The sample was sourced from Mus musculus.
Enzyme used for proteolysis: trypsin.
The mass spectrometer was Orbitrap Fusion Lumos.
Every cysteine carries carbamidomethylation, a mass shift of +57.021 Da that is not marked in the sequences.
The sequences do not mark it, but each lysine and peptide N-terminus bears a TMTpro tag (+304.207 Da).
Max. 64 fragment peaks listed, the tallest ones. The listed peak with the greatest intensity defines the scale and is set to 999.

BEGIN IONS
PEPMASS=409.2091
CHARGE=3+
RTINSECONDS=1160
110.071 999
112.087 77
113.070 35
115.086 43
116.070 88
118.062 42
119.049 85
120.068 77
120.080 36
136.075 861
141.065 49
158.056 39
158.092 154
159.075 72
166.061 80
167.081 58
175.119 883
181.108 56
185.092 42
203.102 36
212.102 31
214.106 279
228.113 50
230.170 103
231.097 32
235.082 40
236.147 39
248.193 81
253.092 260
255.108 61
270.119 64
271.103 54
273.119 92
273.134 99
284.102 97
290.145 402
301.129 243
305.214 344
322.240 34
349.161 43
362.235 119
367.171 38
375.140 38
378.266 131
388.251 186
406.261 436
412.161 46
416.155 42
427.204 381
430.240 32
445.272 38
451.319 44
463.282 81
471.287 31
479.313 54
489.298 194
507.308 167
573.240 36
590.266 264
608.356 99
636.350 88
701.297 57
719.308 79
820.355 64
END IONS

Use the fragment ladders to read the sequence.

The 3+ precursor at m/z 409.2091 corresponds to a neutral mass of 1224.605 Da.

We read the y series from the C-terminus, starting from water plus a proton (19.018):
y1 175.119: +156.101 = R
y2 290.145: +115.026 = D
y3 427.204: +137.059 = H
y4 590.266: +163.062 = Y
y5 719.308: +129.042 = E
y6 820.355: +101.047 = T
From the end of the y ladder to the whole peptide (MH+): 405.26 = T with the terminal +304.21

The b-ion series, read from the N-terminus, with a start of 1.007 (one proton):
b1 406.261: +405.254 = T with the terminal +304.21
b2 507.308: +101.047 = T
b3 636.350: +129.042 = E

Peptide: TTEYHDR | calculated mass: 1224.606 Da.

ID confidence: firm
Labelled peaks: y1 +R = 175.12 | y2 +D = 290.15 | y3 +H = 427.20 | y3++ = 214.11 | y4 +Y = 590.27 | y5 +E = 719.31 | y6 +T = 820.36 | b1 +T = 406.26 | b2 +T = 507.31 | b3 +E = 636.35 | y1-NH3 = 158.09 | y2-NH3 = 273.12 | y4-NH3 = 573.24 | y5-H2O = 701.30 | b2-H2O = 489.30 | a1 = 378.27 | a2 = 479.31 | a3 = 608.36 | int TE-CO = 203.10 | int TE = 231.10 | int HD = 253.09 | int YH-CO = 273.13 | int YH = 301.13 | int YHD = 416.16 | H immonium = 110.07 | R-NH3 immonium = 112.09 | Y immonium = 136.08 | tag ion = 305.21